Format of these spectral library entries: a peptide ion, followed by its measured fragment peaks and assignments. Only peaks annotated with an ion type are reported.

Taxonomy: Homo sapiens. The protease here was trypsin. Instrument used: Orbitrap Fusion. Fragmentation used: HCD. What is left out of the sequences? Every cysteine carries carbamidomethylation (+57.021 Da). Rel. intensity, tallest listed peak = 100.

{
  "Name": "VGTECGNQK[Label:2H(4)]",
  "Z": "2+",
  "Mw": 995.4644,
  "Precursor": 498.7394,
  "peak_mz": [897.40, 739.33, 450.26, 440.20, 840.38, 879.39, 157.10, 262.17, 133.13, 151.14, 129.10],
  "rel_int": [100, 41, 37, 37, 31, 30, 19, 14, 11, 10, 9],
  "label": ["y8+", "y6+", "y4+", "y8-H2O++", "y7+", "y8-H2O+", "b2+", "y2-NH3+", "y1-H2O+", "y1+", "a2+"]
}
Estimated confidence: secure, 99%

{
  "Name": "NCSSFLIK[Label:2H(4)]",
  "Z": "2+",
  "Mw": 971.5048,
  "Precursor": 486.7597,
  "peak_mz": [120.08, 264.22, 698.44, 151.14, 611.41, 133.13, 134.11, 377.31, 858.47],
  "rel_int": [100, 65, 63, 62, 40, 37, 33, 26, 21],
  "label": ["F immonium", "y2+", "y6+", "y1+", "y5+", "y1-H2O+", "y1-NH3+", "y3+", "y7+"]
}
Estimated confidence: secure, 99%

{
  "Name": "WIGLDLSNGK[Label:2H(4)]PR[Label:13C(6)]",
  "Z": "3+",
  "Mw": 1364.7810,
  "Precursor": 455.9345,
  "peak_mz": [668.41, 272.18, 159.09, 896.52, 581.37, 278.19, 467.33, 781.49, 533.81, 651.38, 286.14, 564.35],
  "rel_int": [100, 60, 56, 54, 36, 29, 28, 26, 26, 21, 21, 15],
  "label": ["y6+", "a2+", "W immonium", "y8+", "y5+", "y2+", "y4+", "y7+", "y10++", "y6-NH3+", "internal GLD", "y5-NH3+"]
}
Estimated confidence: secure, 99%

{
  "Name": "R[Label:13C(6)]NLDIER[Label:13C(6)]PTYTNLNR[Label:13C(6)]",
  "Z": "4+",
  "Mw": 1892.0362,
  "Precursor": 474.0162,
  "peak_mz": [505.28, 136.08, 554.32, 522.31, 408.27, 635.85, 295.18, 545.31, 686.37, 677.37, 455.27, 390.25, 743.39, 606.33, 277.17, 488.26, 278.15, 181.14, 638.35, 629.83, 892.50],
  "rel_int": [100, 76, 75, 65, 37, 32, 32, 26, 25, 25, 24, 24, 21, 21, 18, 16, 15, 15, 14, 13, 13],
  "label": ["b4+", "Y immonium", "b9++", "y4+", "y3+", "b10++", "y2+", "b9-H2O++", "b11++", "b11-H2O++", "b7++", "b3+", "b12++", "y5-NH3+", "b2+", "b4-NH3+", "y2-NH3+", "y1+", "y10++", "y10-NH3++", "b7-NH3+"]
}
Estimated confidence: secure, 99%